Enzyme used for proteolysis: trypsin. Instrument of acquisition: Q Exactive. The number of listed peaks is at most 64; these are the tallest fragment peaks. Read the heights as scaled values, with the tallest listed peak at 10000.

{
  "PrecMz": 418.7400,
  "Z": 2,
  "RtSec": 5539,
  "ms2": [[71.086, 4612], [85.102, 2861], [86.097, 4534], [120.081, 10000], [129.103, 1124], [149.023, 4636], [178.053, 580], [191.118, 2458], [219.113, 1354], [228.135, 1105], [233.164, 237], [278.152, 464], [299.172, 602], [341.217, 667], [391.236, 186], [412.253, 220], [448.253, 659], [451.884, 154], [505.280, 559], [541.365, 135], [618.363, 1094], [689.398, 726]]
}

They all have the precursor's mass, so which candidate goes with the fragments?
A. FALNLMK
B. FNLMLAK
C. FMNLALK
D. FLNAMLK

A
The number of matched b and y ions is 6 for A, 1 for B, 1 for C and 2 for D.

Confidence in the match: 0.99
Peak labels: immonium F 120.081, immonium L/I 86.097, a2 191.118, b2 219.113, y1-H2O 129.103, LN internal 228.135, y5 618.363, y6 689.398, LNL internal 341.217, ALN internal 299.172, y4 505.280, y2 278.152, ALNL internal 412.253, y3 391.236